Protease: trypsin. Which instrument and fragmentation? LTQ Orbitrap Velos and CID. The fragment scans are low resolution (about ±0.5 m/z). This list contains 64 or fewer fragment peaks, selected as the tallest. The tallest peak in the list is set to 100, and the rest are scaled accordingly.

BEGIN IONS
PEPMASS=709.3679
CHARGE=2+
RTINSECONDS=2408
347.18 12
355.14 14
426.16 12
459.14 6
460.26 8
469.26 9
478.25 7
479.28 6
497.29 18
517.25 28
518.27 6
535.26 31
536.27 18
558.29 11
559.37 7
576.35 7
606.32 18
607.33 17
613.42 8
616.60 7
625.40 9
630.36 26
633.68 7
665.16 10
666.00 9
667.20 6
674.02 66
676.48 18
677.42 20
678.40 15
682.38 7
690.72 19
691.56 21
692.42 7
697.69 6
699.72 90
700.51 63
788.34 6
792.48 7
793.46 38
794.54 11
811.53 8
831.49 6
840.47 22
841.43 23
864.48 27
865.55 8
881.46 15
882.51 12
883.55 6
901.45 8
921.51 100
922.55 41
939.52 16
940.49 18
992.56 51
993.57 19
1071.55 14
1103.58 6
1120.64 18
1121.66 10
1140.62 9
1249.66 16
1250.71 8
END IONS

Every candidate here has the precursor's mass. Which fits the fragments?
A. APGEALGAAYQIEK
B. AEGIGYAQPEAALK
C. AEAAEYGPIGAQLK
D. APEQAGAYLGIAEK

APEQAGAYLGIAEK, choice D. Series b and y, matched ions: 9 for A, 1 for B, 3 for C and 17 for D.

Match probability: 99%
Annotated peaks: 347.18 y3, 460.26 y4, 517.25 y5, 630.36 y6, 793.46 y7, 864.48 y8, 921.51 y9, 992.56 y10, 1120.64 y11, 1249.66 y12, 674.02 y13 2+, 426.16 b4, 497.29 b5, 788.34 b8, 901.45 b9, 1071.55 b11, 613.42 y6-NH3, 1103.58 y11-NH3, 940.49 b10-H2O, 469.26 a5, 625.40 b7 or y12 2+, 518.27 y5 isotope, 794.54 y7 isotope, 865.55 y8 isotope, 922.55 y9 isotope, 993.57 y10 isotope, 1121.66 y11 isotope, 1250.71 y12 isotope